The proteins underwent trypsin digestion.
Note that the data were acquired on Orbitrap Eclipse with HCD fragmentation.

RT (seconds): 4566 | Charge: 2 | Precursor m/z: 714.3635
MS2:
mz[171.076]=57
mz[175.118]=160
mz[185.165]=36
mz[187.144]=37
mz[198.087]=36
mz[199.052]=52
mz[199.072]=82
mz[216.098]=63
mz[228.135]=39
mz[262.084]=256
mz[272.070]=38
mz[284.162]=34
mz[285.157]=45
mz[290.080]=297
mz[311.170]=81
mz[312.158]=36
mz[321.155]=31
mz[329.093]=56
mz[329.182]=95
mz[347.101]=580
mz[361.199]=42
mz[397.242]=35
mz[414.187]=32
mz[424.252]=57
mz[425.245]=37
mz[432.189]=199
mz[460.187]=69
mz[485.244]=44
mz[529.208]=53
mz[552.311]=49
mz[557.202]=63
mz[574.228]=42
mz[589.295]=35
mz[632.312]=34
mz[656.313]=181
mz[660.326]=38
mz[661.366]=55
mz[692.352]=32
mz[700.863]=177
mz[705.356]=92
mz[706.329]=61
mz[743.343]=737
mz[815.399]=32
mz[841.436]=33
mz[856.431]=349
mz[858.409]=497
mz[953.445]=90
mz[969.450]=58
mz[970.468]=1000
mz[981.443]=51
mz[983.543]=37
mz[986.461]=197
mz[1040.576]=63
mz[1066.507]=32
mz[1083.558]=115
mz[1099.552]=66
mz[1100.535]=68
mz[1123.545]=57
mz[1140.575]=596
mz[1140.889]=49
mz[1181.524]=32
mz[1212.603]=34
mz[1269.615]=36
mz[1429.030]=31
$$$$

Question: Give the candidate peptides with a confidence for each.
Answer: QSLIQPEAAEWR
Probability: 99%
Alternative assignments: none

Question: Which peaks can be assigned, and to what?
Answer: y_1 (175.118); b_2-H2O (198.087); b_2-NH3 (199.072); b_2 (216.098); b_3-H2O (311.170); b_3-NH3 (312.158); b_3 (329.182); y_2 (361.199); b_4-H2O (424.252); b_4-NH3 (425.245); b_5-H2O (552.311); y_5 (632.312); parent-H2O 2+ (705.356); y_6-H2O (743.343); y_7 (858.409); y_8-NH3 (969.450); y_8 (986.461); y_9 (1099.552)
Probable second peptide in the scan: C[+57.0215]EGINISGNFYR (2+), giving b_2 (290.080); b_3 (347.101); b_4 (460.187); b_5 (574.228); y_5 (656.313); y_7 (856.431); y_8 (970.468); y_9 (1083.558); y_10 (1140.575); y_11 (1269.615)